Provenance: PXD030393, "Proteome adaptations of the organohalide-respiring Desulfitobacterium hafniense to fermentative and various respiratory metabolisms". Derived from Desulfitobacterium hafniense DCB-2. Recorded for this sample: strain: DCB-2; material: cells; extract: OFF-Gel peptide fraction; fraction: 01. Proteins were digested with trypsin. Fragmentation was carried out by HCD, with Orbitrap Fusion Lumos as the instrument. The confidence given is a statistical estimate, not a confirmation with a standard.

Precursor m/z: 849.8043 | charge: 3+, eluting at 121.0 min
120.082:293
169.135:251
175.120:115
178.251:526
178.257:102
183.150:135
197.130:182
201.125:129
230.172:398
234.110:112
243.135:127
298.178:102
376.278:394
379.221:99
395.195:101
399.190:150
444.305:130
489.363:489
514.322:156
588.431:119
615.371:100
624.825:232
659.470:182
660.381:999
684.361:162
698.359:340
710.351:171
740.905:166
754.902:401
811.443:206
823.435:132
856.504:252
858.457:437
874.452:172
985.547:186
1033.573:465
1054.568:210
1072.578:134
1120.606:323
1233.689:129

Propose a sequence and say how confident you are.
{"[+229.1629]-TISEPVESLEISPLLFSEATR": "99%"}

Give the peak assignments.
660.381: b4
1033.573: y9
230.172: cleaved tag
1120.606: y10
120.082: immonium F
856.504: b6
1054.568: b8-H2O
985.547: b7
710.351: y6
1072.578: b8
823.435: y7
444.305: b2
1233.689: y11
175.120: y1
298.178: internal ISP